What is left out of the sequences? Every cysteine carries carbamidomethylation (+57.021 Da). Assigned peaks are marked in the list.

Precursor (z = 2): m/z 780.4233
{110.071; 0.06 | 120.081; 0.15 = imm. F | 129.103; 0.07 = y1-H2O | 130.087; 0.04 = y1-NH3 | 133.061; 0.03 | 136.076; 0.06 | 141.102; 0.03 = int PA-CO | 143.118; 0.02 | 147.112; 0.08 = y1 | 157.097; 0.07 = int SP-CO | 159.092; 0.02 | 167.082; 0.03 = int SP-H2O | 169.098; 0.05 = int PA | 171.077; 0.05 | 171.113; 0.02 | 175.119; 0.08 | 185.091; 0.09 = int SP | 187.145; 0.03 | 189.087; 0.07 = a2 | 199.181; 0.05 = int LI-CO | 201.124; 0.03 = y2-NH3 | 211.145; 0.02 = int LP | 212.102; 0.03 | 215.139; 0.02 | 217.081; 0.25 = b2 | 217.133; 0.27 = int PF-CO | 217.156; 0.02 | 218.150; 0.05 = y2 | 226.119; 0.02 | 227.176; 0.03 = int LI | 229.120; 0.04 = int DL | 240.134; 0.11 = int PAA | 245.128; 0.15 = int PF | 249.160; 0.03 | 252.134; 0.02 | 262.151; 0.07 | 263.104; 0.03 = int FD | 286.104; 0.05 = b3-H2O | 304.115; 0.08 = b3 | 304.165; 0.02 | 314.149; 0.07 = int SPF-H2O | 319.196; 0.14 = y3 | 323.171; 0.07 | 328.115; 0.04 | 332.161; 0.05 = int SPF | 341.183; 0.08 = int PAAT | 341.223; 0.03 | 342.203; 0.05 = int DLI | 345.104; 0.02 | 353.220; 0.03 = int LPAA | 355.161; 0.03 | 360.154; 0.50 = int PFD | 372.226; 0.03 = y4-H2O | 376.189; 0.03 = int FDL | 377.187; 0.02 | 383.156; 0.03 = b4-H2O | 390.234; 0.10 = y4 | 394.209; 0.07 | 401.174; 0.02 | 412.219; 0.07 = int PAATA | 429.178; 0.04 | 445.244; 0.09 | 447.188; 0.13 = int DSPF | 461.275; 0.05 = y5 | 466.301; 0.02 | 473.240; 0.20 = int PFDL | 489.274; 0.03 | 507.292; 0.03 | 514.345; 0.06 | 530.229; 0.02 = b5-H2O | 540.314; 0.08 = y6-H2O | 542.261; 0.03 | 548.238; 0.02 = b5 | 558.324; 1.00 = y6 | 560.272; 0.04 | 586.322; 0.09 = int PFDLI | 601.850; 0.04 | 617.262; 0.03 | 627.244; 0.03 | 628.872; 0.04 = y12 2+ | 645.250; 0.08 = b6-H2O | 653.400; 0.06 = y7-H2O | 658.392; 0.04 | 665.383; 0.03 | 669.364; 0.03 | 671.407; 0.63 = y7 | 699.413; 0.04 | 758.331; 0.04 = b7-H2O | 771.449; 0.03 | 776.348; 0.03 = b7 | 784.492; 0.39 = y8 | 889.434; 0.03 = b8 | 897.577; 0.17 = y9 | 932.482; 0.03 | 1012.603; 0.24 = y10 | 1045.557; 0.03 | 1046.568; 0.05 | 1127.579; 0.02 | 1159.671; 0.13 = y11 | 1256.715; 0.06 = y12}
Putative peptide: TDSPFDLILPAATAK 0.99
Theoretical neutral mass: 1558.8243 Da
Error: +5.0 ppm
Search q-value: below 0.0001
Observed mass: 1558.832 Da
Order taken from the database: T1-D2

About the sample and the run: The protein sample was treated with trypsin for digestion. Mass spectrometer: Q Exactive. Fragmentation method: HCD.